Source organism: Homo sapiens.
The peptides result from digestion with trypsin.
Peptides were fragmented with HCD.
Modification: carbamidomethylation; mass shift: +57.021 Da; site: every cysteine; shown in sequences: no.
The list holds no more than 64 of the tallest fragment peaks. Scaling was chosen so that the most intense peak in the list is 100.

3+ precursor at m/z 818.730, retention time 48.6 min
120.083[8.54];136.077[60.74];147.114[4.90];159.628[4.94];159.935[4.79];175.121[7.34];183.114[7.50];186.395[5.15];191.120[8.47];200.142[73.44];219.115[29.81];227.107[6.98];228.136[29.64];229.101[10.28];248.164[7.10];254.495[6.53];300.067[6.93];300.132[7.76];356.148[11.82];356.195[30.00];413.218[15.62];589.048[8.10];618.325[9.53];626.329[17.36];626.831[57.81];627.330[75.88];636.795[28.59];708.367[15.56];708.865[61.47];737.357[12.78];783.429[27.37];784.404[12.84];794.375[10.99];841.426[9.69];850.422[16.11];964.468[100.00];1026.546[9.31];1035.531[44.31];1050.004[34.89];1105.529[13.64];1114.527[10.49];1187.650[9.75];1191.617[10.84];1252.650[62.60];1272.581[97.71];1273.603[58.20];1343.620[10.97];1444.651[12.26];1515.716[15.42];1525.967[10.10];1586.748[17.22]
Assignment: NLQGNPMLAATAPHFEESWGQR
Est. probability: 99%
Calculated monoisotopic mass: 2453.1546 Da
Explained intensity: 50%
Bond coverage: 12 of 21
Protein: Sterile alpha motif domain-containing protein 7 (SAMD7, Q7Z3H4)
Residues: 159-180
Organism: Homo sapiens
Precursor neutral mass: 2453.168 Da
Explained peaks: 120.083 (imm. F), 175.121 (y1), 200.142 (a2), 228.136 (b2), 229.101 (int(PM)), 300.132 (int(QGN)), 356.195 (b3), 413.218 (b4), 636.795 (y10(2+)), 708.865 (b14(2+)), 737.357 (b7-H2O), 841.426 (y15-H2O(2+)), 850.422 (y15(2+)), 964.468 (y17(2+)), 1050.004 (y19(2+)), 1105.529 (y20-NH3(2+)), 1272.581 (y10), 1343.620 (y11), 1444.651 (y12), 1515.716 (y13), 1586.748 (y14)